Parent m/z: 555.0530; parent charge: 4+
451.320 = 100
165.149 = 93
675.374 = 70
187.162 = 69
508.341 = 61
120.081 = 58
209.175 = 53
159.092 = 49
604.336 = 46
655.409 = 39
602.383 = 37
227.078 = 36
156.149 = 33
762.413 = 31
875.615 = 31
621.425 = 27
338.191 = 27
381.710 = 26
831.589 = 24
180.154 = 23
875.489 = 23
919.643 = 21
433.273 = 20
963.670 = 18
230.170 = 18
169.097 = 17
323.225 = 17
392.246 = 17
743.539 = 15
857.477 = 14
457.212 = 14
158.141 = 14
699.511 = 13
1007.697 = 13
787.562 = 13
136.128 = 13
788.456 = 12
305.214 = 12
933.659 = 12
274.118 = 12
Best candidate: [TMTpro]-QGNALSWATSGGQGFK[TMTpro]
Probability: 90%
Modifications: a TMTpro tag on the N-terminus and a TMTpro tag on K16
Calculated mass: 2216.1835 Da
Mass error: -0.3 ppm
Share of listed intensity explained: 36%
Bonds covered: 7 of 15
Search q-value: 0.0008
Precursor neutral mass: 2216.183 Da
Order not shown by the fragments: G2-N3, W7-Q13, G14-F15
Labelled peaks:
451.320  y1 +K[TMTpro]
655.409  y3 +GF
433.273  b1 +[TMTpro]-Q
604.336  b3 +GN
675.374  b4 +A
788.456  b5 +L
875.489  b6 +S
857.477  b6-H2O
120.081  F immonium
159.092  W immonium
305.214  whole tag

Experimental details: Protease for the digest: trypsin. The spectra were recorded on Orbitrap Exploris 480. Fragment m/z values are singly charged equivalents where a charge could be assigned, and as recorded otherwise.